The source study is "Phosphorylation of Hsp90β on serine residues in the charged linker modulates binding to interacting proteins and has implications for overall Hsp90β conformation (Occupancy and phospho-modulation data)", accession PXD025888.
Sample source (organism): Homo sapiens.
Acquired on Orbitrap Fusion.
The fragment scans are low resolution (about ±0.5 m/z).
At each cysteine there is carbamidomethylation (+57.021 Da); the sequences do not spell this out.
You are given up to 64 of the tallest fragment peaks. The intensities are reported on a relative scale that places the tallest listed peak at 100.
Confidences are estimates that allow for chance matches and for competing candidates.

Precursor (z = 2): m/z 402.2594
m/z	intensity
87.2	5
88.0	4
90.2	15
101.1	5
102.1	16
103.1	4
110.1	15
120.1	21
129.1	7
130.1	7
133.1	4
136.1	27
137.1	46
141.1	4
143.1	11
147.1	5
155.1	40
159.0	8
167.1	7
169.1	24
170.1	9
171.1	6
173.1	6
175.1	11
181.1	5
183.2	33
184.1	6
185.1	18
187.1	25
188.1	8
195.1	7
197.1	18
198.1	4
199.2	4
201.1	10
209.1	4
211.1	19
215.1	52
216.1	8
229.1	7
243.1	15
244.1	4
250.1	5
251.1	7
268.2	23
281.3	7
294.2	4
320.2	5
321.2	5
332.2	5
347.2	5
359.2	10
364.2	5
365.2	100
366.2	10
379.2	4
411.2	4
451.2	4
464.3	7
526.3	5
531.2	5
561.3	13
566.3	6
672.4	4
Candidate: LEPVPLK[Label:13C(6)15N(2)]
Est. probability: 99%
Modified residues: a heavy SILAC label on K7; Bonds covered: 5 of 6; Taxon: Homo sapiens; Neutral mass: 802.504 Da
Interpreted peaks:
y1-H2O	137.1
y1	155.1
a2	215.1
b2	243.1
y2-H2O	250.1
y2-NH3	251.1
y2	268.2
y3	365.2
y3 iso1	366.2
a4	411.2
y4	464.3
y5	561.3
y6-H2O	672.4